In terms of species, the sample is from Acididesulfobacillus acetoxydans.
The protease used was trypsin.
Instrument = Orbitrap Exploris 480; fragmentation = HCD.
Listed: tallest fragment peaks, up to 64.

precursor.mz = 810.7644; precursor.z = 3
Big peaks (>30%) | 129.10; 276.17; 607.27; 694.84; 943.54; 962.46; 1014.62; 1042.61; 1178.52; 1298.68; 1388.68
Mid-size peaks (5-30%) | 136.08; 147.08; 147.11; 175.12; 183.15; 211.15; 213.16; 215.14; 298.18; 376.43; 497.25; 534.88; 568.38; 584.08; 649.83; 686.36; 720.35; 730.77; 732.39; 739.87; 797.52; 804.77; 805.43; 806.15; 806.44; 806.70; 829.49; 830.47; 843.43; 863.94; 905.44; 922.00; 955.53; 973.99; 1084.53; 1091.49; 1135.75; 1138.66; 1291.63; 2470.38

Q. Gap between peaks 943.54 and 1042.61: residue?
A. Delta = 99.07; match: valine (V) (residue mass 99.07).

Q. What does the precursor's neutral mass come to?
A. (m/z − 1.00728) × 3 = 2429.271 Da.

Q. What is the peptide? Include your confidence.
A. VLVRVDFNVPLSEGGQITDDTR
Conf.: confident

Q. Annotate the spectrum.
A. 175.12 -> y(1) | 183.15 -> int PL-CO | 211.15 -> int PL | 213.16 -> b(2) | 215.14 -> int IT | 276.17 -> y(2) | 298.18 -> int PLS | 607.27 -> y(5) | 694.84 -> y(13)^2 | 720.35 -> y(6) | 804.77 -> precursor-H2O^3 | 829.49 -> b(7) | 905.44 -> y(8) | 943.54 -> b(8) | 962.46 -> y(9) | 1014.62 -> a(9) | 1042.61 -> b(9) | 1091.49 -> y(10) | 1178.52 -> y(11) | 1291.63 -> y(12) | 1388.68 -> y(13)

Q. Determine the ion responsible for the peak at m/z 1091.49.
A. The peak at m/z 1091.49 is assigned to y(10), which represents the last 10 residues (EGGQITDDTR), charge 1+.

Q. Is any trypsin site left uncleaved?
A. Yes: after R4 (1 in all).

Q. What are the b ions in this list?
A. b2, b7, b8 and b9.

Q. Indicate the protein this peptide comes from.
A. Phosphoglycerate kinase (pgk, A0A8S0WDY2), residues 16 to 37.